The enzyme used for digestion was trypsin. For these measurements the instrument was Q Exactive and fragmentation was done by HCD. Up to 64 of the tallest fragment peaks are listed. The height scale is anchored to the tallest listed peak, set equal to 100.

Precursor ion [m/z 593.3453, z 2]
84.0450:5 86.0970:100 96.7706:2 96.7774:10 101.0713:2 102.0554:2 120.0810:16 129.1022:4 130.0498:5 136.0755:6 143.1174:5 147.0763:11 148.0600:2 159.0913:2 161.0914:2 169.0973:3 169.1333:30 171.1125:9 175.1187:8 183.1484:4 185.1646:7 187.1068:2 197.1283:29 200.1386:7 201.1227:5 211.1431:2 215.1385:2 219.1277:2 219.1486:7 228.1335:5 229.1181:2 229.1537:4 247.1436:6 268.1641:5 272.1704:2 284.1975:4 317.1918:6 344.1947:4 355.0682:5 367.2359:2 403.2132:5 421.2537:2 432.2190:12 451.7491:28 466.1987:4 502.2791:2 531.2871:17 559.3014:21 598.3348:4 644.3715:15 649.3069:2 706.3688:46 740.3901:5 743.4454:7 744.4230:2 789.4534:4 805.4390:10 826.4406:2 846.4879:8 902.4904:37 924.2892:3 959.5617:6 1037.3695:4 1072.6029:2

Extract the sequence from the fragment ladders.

Neutral precursor mass: 1184.676 Da, from m/z 593.3453 at charge 2+.

Reading from the C-terminal end, the y series starts at water plus a proton (19.018):
y1 175.1187: +156.1009 = R
y2 272.1704: +97.0517 = P
y3 403.2132: +131.0428 = M
y4 502.2791: +99.0659 = V
y5 559.3014: +57.0223 = G
y6 706.3688: +147.0674 = F
y7 805.4390: +99.0702 = V
y8 902.4904: +97.0514 = P
y10 1072.6029: +170.1125 = possibly A + V, or G + L/I (order not shown)
From the last y ion to the whole peptide (MH+): 113.08 = L/I

From the N-terminus, the b series, with one proton (1.007) as its origin:
b2 171.1125: +170.1052 = possibly A + V, or G + L/I (order not shown)
b3 284.1975: +113.0850 = L/I

The complement of y 1072.6029 lies 57.02 from b 171.1125: G

Match: LGLPVFGVMPR, calculated mass 1184.674 Da. Telling L from I takes more than these masses.

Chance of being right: 99%
Peak assignments: 86.10 -> immonium L/I, 120.08 -> immonium F, 143.12 -> a2, 169.13 -> int. PV-CO, 171.11 -> b2, 175.12 -> y1, 183.15 -> int. LP-CO, 197.13 -> int. PV, 211.14 -> int. LP, 219.15 -> int. VF-CO, 247.14 -> int. VF, 268.16 -> int. GLP, 272.17 -> y2, 284.20 -> b3, 344.19 -> int. PVF, 367.24 -> int. GLPV, 403.21 -> y3, 451.75 -> y8 2+, 502.28 -> y4, 559.30 -> y5, 706.37 -> y6, 805.44 -> y7, 902.49 -> y8, 1072.60 -> y10